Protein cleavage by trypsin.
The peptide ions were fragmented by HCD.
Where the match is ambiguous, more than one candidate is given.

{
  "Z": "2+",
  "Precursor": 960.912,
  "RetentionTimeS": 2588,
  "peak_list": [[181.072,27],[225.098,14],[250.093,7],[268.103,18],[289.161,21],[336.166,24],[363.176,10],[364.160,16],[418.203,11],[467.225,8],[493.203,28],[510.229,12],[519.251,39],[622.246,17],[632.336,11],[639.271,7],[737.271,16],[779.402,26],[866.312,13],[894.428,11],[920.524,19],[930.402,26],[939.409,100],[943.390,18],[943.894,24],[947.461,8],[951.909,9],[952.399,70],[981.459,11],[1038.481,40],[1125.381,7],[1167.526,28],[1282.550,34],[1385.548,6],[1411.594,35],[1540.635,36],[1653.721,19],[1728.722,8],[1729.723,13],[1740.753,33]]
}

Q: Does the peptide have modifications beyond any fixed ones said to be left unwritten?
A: Yes. Present: carbamylation on the N-terminus.

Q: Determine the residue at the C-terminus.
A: Arginine, written R.

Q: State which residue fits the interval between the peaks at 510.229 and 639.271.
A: The spacing of 129.042 matches glutamate (E), whose residue mass is 129.043.

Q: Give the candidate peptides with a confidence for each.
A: [+43.0058]-HSLEEDEGSDFITENR
How sure: 0.99

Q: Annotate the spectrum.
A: 181.072 is b1 | 250.093 is b2-H2O | 268.103 is b2 | 289.161 is y2 | 363.176 is b3-H2O | 418.203 is y3 | 510.229 is b4 | 519.251 is y4 | 632.336 is y5 | 639.271 is b5 | 779.402 is y6 | 894.428 is y7 | 951.909 is parent-H2O++ | 952.399 is parent-NH3++ | 981.459 is y8 | 1038.481 is y9 | 1167.526 is y10 | 1282.550 is y11 | 1411.594 is y12 | 1540.635 is y13 | 1653.721 is y14 | 1740.753 is y15

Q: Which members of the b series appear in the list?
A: b1, b2, b4 and b5.

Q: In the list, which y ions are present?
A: y2, y3, y4, y5, y6, y7, y8, y9, y10, y11, y12, y13, y14 and y15.